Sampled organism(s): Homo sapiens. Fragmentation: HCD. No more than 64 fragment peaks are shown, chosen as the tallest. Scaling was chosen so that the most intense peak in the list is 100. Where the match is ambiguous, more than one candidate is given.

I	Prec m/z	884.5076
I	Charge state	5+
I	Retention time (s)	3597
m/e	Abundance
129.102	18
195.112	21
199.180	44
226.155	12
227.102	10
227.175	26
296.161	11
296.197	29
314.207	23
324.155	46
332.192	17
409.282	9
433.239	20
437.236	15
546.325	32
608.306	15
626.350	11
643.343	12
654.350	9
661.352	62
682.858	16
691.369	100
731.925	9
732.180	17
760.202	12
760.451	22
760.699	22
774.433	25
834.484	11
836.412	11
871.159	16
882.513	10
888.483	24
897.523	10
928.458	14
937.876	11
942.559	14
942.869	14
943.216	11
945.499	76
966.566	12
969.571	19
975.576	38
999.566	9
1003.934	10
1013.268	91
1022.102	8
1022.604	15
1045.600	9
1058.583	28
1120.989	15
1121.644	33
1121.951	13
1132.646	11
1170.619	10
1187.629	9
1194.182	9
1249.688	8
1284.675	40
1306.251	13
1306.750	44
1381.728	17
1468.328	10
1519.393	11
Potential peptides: {"LISLPKEIGELTQLKELHIQGNRLTVLPPELGNLDLTGQK": "90%"}
PTMs: none | Theoretical neutral mass: 4417.4948 Da | Precursor mass error: +1.5 ppm | Bonds covered: 18 of 39 | Protein match: Ras suppressor protein 1 (RSU1, Q15404) | Residues: 169-208 | Observed mass: 4417.502 Da
Peak labels:
mz,ion
129.102,y(1)-18
195.112,int(PP)
199.180,a(2)
226.155,int(PK)
227.102,int(PE)
227.175,b(2)
296.197,b(3)-18
314.207,b(3)
324.155,int(PPE)
332.192,y(3)
409.282,b(4)-18
433.239,y(4)
437.236,int(LPPE)
546.325,y(5)
608.306,int(PPELGN)
643.343,y(6)-18
654.350,int(PKEIGE)
661.352,y(6)
682.858,y(13)-17^2
691.369,y(13)^2
774.433,y(7)
871.159,b(23)^3
888.483,y(8)
942.559,b(25)^3
945.499,y(9)
975.576,b(26)^3
999.566,y(27)^3
1013.268,b(27)^3
1022.102,b(18)^2
1022.604,b(18)^2 13C
1045.600,b(28)^3
1058.583,y(10)
1120.989,b(30)^3
1187.629,y(11)
1284.675,y(12)
1306.251,b(23)^2
1381.728,y(13)
1519.393,b(27)^2